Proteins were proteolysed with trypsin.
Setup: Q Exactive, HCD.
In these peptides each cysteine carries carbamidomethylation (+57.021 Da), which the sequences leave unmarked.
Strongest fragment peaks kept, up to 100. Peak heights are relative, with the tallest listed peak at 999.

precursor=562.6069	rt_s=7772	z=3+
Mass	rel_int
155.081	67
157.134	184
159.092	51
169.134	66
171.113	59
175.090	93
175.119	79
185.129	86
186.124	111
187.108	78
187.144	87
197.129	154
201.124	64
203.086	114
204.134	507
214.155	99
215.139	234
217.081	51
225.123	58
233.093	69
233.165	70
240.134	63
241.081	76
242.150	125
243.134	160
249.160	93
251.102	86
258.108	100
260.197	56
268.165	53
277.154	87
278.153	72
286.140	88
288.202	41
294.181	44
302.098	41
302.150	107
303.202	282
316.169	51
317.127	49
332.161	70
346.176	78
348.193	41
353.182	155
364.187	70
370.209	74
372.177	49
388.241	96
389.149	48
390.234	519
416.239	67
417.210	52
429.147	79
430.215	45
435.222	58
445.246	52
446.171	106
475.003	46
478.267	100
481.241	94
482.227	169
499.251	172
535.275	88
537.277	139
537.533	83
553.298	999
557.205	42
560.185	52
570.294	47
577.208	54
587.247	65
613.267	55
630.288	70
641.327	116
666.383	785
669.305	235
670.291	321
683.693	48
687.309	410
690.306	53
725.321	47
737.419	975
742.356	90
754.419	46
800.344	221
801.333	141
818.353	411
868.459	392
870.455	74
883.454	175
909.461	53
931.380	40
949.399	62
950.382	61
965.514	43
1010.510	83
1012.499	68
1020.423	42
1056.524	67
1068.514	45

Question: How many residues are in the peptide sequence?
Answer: 15 residues.

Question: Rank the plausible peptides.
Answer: QIQEMGMMALYSVGK
How sure: firm, 99%

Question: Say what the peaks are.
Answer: 553.298 is y5, 737.419 is y7, 666.383 is y6, 390.234 is y4, 204.134 is y2, 818.353 is b7, 687.309 is b6, 868.459 is y8, 670.291 is b6-17, 303.202 is y3, 669.305 is b6-18, 800.344 is b7-18, 157.134 is int AL-28, 499.251 is b4, 482.227 is b4-17, 353.182 is b3-17, 801.333 is b7-17, 242.150 is b2, 203.086 is int MA, 186.124 is y2-18, 446.171 is int QEMG, 258.108 is int QE, 214.155 is a2, 481.241 is b4-18, 175.090 is int MA-28, 277.154 is y5^2+, 251.102 is int YS, 185.129 is int AL, 187.108 is y2-17, 346.176 is int LYS-18, 370.209 is b3, 364.187 is int LYS, 630.288 is b5, 233.093 is int YS-18, 1056.524 is y10, 949.399 is b8, 225.123 is b2-17, 435.222 is int ALYS, 613.267 is b5-17, 316.169 is int MAL, 389.149 is int QEM, 1020.423 is b9, 348.193 is int ALY, 931.380 is b8-18